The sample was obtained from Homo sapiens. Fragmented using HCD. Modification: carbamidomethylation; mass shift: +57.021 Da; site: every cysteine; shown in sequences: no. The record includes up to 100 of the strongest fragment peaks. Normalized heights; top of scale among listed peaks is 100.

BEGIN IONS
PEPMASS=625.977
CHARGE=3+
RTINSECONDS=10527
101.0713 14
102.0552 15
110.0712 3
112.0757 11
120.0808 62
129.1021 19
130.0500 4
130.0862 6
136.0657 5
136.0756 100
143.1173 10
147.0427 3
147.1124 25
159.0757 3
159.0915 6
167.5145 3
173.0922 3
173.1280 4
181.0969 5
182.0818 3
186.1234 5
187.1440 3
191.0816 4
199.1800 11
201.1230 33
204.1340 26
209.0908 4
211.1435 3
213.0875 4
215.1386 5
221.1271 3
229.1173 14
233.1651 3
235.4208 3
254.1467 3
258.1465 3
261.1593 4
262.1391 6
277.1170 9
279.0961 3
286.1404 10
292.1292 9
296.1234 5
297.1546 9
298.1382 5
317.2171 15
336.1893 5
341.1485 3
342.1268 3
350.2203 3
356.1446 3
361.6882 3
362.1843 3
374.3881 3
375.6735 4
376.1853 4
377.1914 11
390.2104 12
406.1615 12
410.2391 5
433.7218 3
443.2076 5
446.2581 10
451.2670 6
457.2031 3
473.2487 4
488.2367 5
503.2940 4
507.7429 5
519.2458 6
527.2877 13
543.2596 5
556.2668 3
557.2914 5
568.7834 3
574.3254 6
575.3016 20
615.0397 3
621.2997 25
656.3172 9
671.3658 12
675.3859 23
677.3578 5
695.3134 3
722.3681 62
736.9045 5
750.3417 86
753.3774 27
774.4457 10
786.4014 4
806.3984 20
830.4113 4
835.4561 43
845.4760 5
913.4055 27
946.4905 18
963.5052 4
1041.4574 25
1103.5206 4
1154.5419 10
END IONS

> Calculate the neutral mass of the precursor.
1874.909 Da, which is the difference m/z − 1.00728 multiplied by 3.

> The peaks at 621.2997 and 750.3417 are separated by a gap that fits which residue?
A residue mass of 129.0426, that of glutamate (E), matches the observed gap of 129.0420.

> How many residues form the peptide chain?
A total of 15 residues.

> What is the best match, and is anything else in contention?
TRFTDEYQLFEELGK (0.99)

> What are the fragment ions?
* 147.1124 = y1
* 204.1340 = y2
* 317.2171 = y3
* 446.2581 = y4
* 575.3016 = y5
* 722.3681 = y6
* 361.6882 = y6(2+)
* 835.4561 = y7
* 963.5052 = y8
* 621.2997 = b5
* 750.3417 = b6
* 375.6735 = b6(2+)
* 913.4055 = b7
* 457.2031 = b7(2+)
* 1041.4574 = b8
* 1154.5419 = b9
* 129.1021 = y1-H2O
* 130.0862 = y1-NH3
* 186.1234 = y2-H2O
* 557.2914 = y5-H2O
* 946.4905 = y8-NH3
* 473.2487 = y8-H2O(2+)
* 233.1651 = internal LF-CO
* 261.1593 = internal LF
* 277.1170 = internal FE
* 292.1292 = internal YQ
* 406.1615 = internal FEE
* 519.2458 = internal LFEE
* 101.0713 = immonium Q
* 102.0552 = immonium E
* 120.0808 = immonium F
* 136.0756 = immonium Y

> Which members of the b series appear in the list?
b5, b6, b7, b8 and b9.

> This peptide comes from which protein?
Calcium/calmodulin-dependent protein kinase type II subunit delta (CAMK2D, Q13557), residues 8 to 22.

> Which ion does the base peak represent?
That's immonium Y at m/z 136.0756, in other words the immonium ion of tyrosine.